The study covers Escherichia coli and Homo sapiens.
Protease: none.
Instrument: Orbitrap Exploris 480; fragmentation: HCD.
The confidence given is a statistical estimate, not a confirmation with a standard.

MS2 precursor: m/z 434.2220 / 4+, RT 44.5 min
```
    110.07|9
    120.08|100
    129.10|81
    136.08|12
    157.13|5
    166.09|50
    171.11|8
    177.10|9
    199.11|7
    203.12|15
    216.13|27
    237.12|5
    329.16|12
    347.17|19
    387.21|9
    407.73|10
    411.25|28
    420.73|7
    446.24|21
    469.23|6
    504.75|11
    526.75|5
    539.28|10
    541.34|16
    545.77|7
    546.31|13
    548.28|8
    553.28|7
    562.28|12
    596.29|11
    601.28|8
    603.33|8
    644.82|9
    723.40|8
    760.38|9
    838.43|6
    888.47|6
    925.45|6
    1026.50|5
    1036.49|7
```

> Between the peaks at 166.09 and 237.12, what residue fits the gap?
Observed difference: 71.03. Matching residue: alanine (A). Residue mass: 71.04.

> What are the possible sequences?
{"SKMVPTSDKGRFYAF": "high"}

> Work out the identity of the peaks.
120.08 = imm(F) | 136.08 = imm(Y) | 166.09 = y1+ | 199.11 = b2-NH3+ | 216.13 = b2+ | 237.12 = y2+ | 329.16 = b3-H2O+ | 347.17 = b3+ | 446.24 = b4+ | 545.77 = y9++ | 596.29 = y10++ | 644.82 = y11++ | 760.38 = y6+ | 888.47 = y7+